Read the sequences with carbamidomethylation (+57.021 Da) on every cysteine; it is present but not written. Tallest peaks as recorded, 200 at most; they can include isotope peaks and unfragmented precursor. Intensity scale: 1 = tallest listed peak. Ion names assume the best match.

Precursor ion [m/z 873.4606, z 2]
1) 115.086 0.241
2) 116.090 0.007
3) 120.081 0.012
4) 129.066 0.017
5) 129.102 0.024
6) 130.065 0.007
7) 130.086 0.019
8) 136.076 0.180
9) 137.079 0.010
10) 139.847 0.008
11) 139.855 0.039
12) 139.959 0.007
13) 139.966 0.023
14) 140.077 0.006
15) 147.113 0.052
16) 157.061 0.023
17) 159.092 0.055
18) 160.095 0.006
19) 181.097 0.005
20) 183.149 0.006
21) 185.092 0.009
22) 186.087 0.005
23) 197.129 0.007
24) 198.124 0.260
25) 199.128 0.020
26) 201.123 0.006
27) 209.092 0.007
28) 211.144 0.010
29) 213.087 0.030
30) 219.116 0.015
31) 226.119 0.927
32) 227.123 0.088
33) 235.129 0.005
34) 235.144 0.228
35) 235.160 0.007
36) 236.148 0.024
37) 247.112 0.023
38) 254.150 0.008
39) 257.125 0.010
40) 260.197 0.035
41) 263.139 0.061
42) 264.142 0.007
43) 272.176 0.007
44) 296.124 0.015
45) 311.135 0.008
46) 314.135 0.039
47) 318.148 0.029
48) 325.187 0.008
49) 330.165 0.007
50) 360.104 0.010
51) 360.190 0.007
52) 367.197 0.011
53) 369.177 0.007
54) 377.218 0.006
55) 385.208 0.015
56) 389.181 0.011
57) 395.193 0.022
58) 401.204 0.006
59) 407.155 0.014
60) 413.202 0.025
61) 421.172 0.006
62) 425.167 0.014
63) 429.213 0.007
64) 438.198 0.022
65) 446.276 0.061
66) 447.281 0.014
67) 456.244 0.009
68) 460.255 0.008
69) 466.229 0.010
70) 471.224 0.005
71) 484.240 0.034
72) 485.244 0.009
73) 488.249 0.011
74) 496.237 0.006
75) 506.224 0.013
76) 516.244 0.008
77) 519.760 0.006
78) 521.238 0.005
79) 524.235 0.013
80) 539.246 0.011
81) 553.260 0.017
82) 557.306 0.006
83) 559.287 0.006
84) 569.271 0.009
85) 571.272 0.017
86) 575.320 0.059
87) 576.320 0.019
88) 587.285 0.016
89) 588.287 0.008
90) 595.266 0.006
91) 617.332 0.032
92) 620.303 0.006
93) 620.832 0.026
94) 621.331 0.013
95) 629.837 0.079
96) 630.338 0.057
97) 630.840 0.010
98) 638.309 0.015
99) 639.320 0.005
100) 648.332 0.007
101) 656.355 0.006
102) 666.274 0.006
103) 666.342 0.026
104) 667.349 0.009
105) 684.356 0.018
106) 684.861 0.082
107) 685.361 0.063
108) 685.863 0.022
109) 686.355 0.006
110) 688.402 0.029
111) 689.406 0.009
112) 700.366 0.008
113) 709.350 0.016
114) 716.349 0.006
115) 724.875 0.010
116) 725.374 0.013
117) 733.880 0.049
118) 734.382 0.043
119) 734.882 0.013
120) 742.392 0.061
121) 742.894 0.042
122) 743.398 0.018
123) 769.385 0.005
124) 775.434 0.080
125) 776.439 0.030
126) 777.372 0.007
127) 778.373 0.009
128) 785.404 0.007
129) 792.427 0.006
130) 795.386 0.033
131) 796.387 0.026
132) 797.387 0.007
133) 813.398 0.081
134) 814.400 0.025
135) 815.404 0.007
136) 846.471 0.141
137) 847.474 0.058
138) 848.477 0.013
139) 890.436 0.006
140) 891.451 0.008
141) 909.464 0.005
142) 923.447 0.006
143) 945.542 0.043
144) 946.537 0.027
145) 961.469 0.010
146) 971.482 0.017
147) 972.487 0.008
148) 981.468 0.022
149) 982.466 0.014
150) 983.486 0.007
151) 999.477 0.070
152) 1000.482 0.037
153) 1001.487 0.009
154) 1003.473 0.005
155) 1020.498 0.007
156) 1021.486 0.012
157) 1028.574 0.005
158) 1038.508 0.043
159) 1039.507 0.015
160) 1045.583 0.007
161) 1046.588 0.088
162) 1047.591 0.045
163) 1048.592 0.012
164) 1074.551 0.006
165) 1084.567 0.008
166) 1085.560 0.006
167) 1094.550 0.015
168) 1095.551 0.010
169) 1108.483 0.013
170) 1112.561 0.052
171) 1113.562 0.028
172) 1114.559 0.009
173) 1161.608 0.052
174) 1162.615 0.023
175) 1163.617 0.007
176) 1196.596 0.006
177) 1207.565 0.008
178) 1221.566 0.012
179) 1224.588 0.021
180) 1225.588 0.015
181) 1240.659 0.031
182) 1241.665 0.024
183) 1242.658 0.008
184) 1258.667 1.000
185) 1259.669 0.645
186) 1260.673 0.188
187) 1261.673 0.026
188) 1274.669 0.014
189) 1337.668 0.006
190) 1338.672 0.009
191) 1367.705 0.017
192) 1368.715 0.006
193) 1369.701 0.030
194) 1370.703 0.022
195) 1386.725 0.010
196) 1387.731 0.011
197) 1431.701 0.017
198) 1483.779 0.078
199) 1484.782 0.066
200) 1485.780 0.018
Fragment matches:
  129.10 y1-H2O
  130.09 y1-NH3
  136.08 immonium Y
  137.08 immonium Y iso1
  147.11 y1
  159.09 immonium W
  160.10 immonium W iso1
  185.09 int(PD-CO)
  197.13 int(VP)
  198.12 int(PQ-CO)
  199.13 int(PQ-CO) iso1
  201.12 int(TV)
  213.09 int(PD)
  226.12 int(PQ)
  227.12 int(PQ) iso1
  235.14 a2
  236.15 a2 iso1
  260.20 y2
  263.14 b2
  264.14 b2 iso1
  296.12 int(PDT-H2O)
  314.14 int(PDT)
  325.19 int(VPQ)
  330.17 int(SLE)
  360.19 b3
  401.20 int(ASLE)
  413.20 int(PDTV)
  429.21 int(LEW)
  438.20 int(PQPD)
  446.28 y3
  447.28 y3 iso1
  460.26 a4
  471.22 b4-NH3
  484.24 int(PDTVA)
  485.24 int(PDTVA) iso1
  488.25 b4
  516.24 int(SLEW)
  539.25 int(PQPDT)
  557.31 y4-H2O
  571.27 int(PDTVAS)
  575.32 y4
  576.32 y4 iso1
  620.83 y11-H2O++
  621.33 y11-H2O++ iso1
  629.84 y11++
  630.34 y11++ iso1
  630.84 y11++ iso2
  638.31 int(PQPDTV)
  684.86 y12-H2O++
  685.36 y12-H2O++ iso1
  685.86 y12-H2O++ iso2
  688.40 y5
  689.41 y5 iso1
  733.88 y13-NH3++
  734.38 y13-NH3++ iso1
  734.88 y13-NH3++ iso2
  742.39 y13++
  742.89 y13++ iso1
  743.40 y13++ iso2
  775.43 y6
  776.44 y6 iso1
  846.47 y7
  847.47 y7 iso1
  848.48 y7 iso2
  945.54 y8
  946.54 y8 iso1
  971.48 b9
  972.49 b9 iso1
  1028.57 y9-H2O
  1046.59 y9
  1047.59 y9 iso1
  1048.59 y9 iso2
  1161.61 y10
  1162.62 y10 iso1
  1163.62 y10 iso2
  1240.66 y11-H2O
  1241.67 y11-H2O iso1
  1242.66 y11-H2O iso2
  1258.67 y11
  1259.67 y11 iso1
  1260.67 y11 iso2
  1261.67 y11 iso3
  1369.70 y12-NH3
  1370.70 y12-NH3 iso1
  1386.73 y12
  1387.73 y12 iso1
  1483.78 y13
  1484.78 y13 iso1
  1485.78 y13 iso2
Proposed sequence: YVPQPDTVASLEWIK [very high]
Elemental formula: C82H124N18O24
Theoretical neutral mass: 1744.9036 Da
Explained intensity: 77%
Backbone bonds with an ion: 13 of 14
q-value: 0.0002
Residues whose order the peaks leave open: Y1-V2

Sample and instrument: Proteins were subjected to digestion with trypsin. Instrument: Orbitrap Exploris 480, HCD.